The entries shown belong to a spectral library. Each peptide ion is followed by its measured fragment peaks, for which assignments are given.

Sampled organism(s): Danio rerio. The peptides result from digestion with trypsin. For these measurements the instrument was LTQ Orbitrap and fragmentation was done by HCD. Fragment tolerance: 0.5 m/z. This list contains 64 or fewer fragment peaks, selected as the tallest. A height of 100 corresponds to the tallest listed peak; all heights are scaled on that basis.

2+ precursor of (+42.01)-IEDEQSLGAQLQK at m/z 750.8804
128.2 [100][a1] 129.1 [24] 136.1 [15] 147.0 [32][y1] 171.1 [26]
199.1 [60] 227.1 [37] 257.1 [70][a2] 258.1 [23] 267.2 [19][b2-H2O]
275.0 [19][y2] 285.2 [31][b2] 326.2 [8] 328.2 [9] 370.2 [9][y3-H2O]
373.3 [7] 386.3 [10] 388.3 [16][y3] 400.2 [55][b3] 460.1 [9]
478.0 [11] 479.4 [11] 498.2 [9][y4-H2O] 499.4 [9] 501.3 [14][a4]
516.3 [19][y4] 529.1 [33][b4] 546.2 [12] 573.7 [20] 587.4 [33][y5]
638.0 [27] 644.4 [89][y6] 645.5 [19][y6 M+1] 650.1 [21] 657.1 [17]
666.7 [11] 702.0 [14] 726.2 [18][b6-H2O] 733.5 [15] 757.5 [34][y7]
821.5 [7] 844.5 [62][y8] 845.5 [13][y8 M+1] 848.4 [24] 849.4 [10]
899.1 [9] 954.6 [15] 955.5 [32][y9-NH3] 956.4 [8][y9-NH3 M+1] 957.5 [10]
972.5 [47][y9] 1090.7 [7] 1101.5 [32][y10] 1102.6 [11][y10 M+1] 1198.7 [7]
1199.6 [11][y11-NH3] 1200.6 [8][y11-NH3 M+1] 1216.6 [81][y11] 1217.6 [37][y11 M+1] 1274.6 [81]
1275.7 [42] 1327.6 [9][y12-H2O] 1328.7 [10][y12-NH3] 1345.7 [14][y12]
Est. probability: 0.85

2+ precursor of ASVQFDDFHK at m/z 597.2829
129.2 [8][y1-H2O] 131.1 [10][a2] 136.2 [13] 147.1 [12][y1] 159.1 [33][b2]
187.2 [8] 215.2 [9] 228.2 [28] 240.2 [37][b3-H2O] 265.2 [11]
284.2 [18][y2] 293.2 [9] 315.2 [6] 331.2 [4][y5(2+)] 357.1 [3]
386.2 [6][b4] 388.1 [3] 396.2 [3] 431.2 [16][y3] 432.2 [12]
450.8 [8] 460.0 [61] 460.8 [12] 468.6 [10] 501.0 [13]
518.4 [14][y8(2+)] 546.3 [17][y4] 561.9 [10][y9(2+)] 588.3 [8][precursor-H2O(2+)] 634.3 [8]
659.4 [5] 660.3 [10] 661.2 [24][y5] 662.2 [18] 680.2 [5]
717.4 [4] 745.3 [4][b7-H2O] 772.4 [5] 773.3 [12] 790.4 [16][y6-H2O]
791.4 [9] 808.4 [100][y6] 809.3 [30][y6 M+1] 810.4 [2] 853.2 [3]
887.5 [3] 889.4 [3] 902.4 [18] 918.4 [19][y7-H2O] 919.4 [57]
920.3 [16] 936.4 [54][y7] 937.4 [22][y7 M+1] 1000.4 [3] 1001.5 [2]
1031.5 [3] 1035.5 [15][y8] 1036.5 [8][y8 M+1] 1047.4 [2][b9] 1105.4 [1][y9-NH3]
1122.5 [2][y9] 1123.5 [2][y9 M+1]
Est. probability: 0.99